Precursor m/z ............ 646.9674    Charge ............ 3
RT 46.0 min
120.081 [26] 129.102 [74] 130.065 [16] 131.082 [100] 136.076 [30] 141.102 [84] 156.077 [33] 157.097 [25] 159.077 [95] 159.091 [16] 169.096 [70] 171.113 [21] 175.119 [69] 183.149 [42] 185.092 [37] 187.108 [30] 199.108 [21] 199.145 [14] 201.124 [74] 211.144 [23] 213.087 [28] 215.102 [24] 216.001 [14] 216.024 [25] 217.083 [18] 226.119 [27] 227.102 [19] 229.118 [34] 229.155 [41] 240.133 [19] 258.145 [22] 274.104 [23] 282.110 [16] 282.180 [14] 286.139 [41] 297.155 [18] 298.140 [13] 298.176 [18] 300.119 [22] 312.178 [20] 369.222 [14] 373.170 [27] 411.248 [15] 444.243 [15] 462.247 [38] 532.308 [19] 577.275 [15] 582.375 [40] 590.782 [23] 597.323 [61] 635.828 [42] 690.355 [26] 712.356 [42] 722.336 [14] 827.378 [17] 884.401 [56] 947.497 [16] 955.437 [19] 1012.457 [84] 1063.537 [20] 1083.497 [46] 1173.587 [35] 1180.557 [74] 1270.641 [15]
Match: SAVDLGDTPAGAGDDWVHR 99%
Formula: C82H123N25O30
Theoretical neutral mass: 1937.8868 Da
Mass error: -3.3 ppm
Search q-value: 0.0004
Stretches of unproven order: S1-A2, L5-T8
Interpreted peaks: a2 at 131.082; b2 at 159.077; Imm-W at 159.091; y1 at 175.119; int(PAG) at 226.119; b3-H2O at 240.133; b3 at 258.145; int(GDT) at 274.104; int(AVD) at 286.139; int(PAGA) at 297.155; y2 at 312.178; b4 at 373.170; y3 at 411.248; y11 2+ at 590.782; y4 at 597.323; y5 at 712.356; y6 at 827.378; y7 at 884.401; y8 at 955.437; y9 at 1012.457; y10 at 1083.497; y11 at 1180.557

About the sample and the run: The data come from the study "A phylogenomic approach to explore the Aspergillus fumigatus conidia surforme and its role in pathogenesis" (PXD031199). Sample details: material: conidial surface peptides (trypsin shaving); medium: potato dextrose agar. Proteolytic enzyme: trypsin. For these measurements the instrument was Q Exactive HF.